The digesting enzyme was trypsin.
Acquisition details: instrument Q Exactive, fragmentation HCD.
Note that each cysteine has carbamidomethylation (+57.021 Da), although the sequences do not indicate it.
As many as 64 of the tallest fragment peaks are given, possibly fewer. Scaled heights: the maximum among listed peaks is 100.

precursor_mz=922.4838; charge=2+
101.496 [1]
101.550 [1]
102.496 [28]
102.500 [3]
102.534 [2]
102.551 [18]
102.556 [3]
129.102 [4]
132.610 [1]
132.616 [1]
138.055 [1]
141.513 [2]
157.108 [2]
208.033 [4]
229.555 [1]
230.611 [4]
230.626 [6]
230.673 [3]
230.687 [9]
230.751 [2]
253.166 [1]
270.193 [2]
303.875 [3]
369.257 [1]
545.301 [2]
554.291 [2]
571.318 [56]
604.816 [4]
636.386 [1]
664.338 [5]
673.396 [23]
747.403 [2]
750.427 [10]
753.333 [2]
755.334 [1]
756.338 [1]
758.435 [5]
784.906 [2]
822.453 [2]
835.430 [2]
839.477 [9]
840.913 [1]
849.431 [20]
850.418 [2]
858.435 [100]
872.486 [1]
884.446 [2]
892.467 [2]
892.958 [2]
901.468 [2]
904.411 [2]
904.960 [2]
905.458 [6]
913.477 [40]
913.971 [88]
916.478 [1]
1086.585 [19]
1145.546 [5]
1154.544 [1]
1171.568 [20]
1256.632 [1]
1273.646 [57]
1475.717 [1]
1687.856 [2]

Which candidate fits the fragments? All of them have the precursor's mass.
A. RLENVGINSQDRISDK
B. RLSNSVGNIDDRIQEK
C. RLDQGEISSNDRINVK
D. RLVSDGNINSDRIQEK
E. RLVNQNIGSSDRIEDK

Candidate D, RLVSDGNINSDRIQEK.

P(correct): 0.99
Identified fragments: y(7)-NH3 at 858.44; precursor-NH3++ at 913.97; y(11) at 1273.65; b(5) at 571.32; precursor-H2O++ at 913.48; y(5) at 673.40; b(11) at 1171.57; b(15)++ at 849.43; b(12)++ at 664.34; y(1)-H2O at 129.10; b(5)-NH3 at 554.29; y(15)-H2O++ at 835.43; b(14)++ at 784.91; b(2) at 270.19; y(15) at 1687.86; y(13) at 1475.72; b(11)-NH3 at 1154.54; b(15)-NH3++ at 840.91; b(2)-NH3 at 253.17; b(3) at 369.26